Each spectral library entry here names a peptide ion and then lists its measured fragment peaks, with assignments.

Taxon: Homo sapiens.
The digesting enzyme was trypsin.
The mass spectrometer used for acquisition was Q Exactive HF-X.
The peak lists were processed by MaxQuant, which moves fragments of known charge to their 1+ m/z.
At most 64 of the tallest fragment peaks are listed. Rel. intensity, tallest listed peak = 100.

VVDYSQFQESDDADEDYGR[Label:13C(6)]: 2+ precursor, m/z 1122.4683
216.098, 13% internal-SQ
226.119, 26%
238.161, 17% y2+
246.154, 7%
251.103, 16% internal-YS
288.249, 7%
297.157, 22%
314.171, 44% b3+
345.910, 6%
348.119, 12%
387.132, 17%
401.224, 44% y3+
449.237, 9%
500.221, 10%
516.247, 10% y4+
645.296, 31% y5+
646.313, 9%
692.329, 7% b6+
740.321, 15%
760.318, 12% y6+
761.875, 20%
787.326, 9%
831.361, 44% y7+
856.400, 8%
899.410, 9%
914.433, 7%
945.409, 13%
946.391, 45% y8+
967.435, 23% b8+
976.437, 16%
1005.502, 14%
1016.435, 19%
1024.473, 12%
1025.436, 11%
1056.422, 27%
1061.417, 18% y9+
1074.025, 8%
1074.450, 15%
1075.437, 11%
1097.507, 8%
1111.048, 11%
1148.446, 68% y10+
1217.543, 10%
1226.564, 13%
1237.533, 10%
1254.504, 15%
1255.536, 17%
1259.485, 11% y11-H2O+
1260.467, 10% y11-NH3+
1272.537, 11%
1274.607, 9%
1277.478, 46% y11+
1284.067, 11%
1388.521, 62% y12-NH3+
1405.554, 50% y12+
1552.624, 100% y13+
1663.642, 17% y14-NH3+
1680.685, 12% y14+
1681.667, 11%
1767.702, 54% y15+
2007.962, 54%
Match confidence: confident

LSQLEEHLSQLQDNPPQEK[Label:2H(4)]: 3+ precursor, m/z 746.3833
201.124, 7% b2+
216.099, 7% internal-SQ
237.135, 5%
251.103, 5%
311.172, 7% b3-H2O+
329.183, 8% b3+
348.165, 5%
365.193, 27%
448.309, 8%
452.215, 7% internal-PPQE
464.265, 11%
505.293, 17% y4+
509.233, 4% internal-LEEH
535.295, 10%
583.869, 5%
584.345, 5%
592.327, 7%
601.340, 7%
602.346, 74% y5+
606.335, 7%
625.312, 4%
688.409, 5%
697.818, 6%
699.360, 6% y6-NH3+
716.390, 25% y6+
724.321, 6%
729.362, 15%
787.507, 5%
819.404, 5% b7-H2O+
820.393, 5% b7-NH3+
831.417, 28% y7+
837.413, 16% b7+
924.439, 5%
928.586, 5%
929.584, 22%
932.578, 8%
942.449, 13% y8-NH3+
950.492, 11% b8+
956.503, 4%
959.478, 15% y8+
1019.522, 7% b9-H2O+
1026.549, 7%
1028.623, 5%
1030.543, 5%
1035.524, 12%
1037.526, 10% b9+
1052.501, 7%
1054.017, 6% y18-NH3++
1054.537, 13%
1072.558, 12% y9+
1126.596, 6%
1147.572, 15% b10-H2O+
1165.580, 19% b10+
1278.669, 8% b11+
1287.650, 17% y11+
1349.676, 16%
1392.846, 15%
1493.776, 100%
1522.724, 6%
1795.881, 8% y15+
1891.932, 6% y16-NH3+
1908.964, 17% y16+
2019.002, 15% y17-H2O+
2124.051, 18% y18+
Match confidence: confident

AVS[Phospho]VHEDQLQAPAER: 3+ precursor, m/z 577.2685
201.124, 16%
208.159, 6%
215.139, 6%
229.119, 6%
236.630, 21% y4++
242.150, 5% internal-QL
253.095, 8%
295.193, 9%
298.139, 4% internal-PAE
305.212, 17%
306.157, 5%
325.187, 6%
375.199, 14% y3+
418.172, 4%
418.716, 5%
436.219, 8%
454.234, 4%
455.227, 10% y4-NH3+
472.252, 100% y4+
476.259, 5% b5-H3PO4+
481.243, 8% b9-H3PO4++
505.329, 19%
507.718, 5%
510.193, 5% internal-HEDQ
519.769, 5%
520.254, 6%
528.278, 5%
538.269, 29%
543.290, 77% y5+
582.361, 6%
588.365, 6%
592.363, 5%
609.305, 26%
646.380, 7%
653.337, 12% y6-H2O+
654.322, 25% y6-NH3+
671.349, 55% y6+
678.287, 5%
716.405, 9%
720.337, 13% b7-H3PO4+
737.358, 12%
743.437, 13%
744.420, 5%
756.372, 37%
773.389, 7%
776.269, 5%
784.430, 8% y7+
818.314, 5% b7+
820.394, 8%
832.397, 8%
848.393, 62% b8-H3PO4+
869.459, 13%
874.419, 7%
916.455, 8%
933.479, 4%
937.500, 5%
940.543, 21%
946.367, 26% b8+
961.478, 19% b9-H3PO4+
1031.460, 7% a9+
1056.530, 48%
1059.452, 10% b9+
1444.691, 10%
1461.707, 10% y13-H3PO4+
Match confidence: confident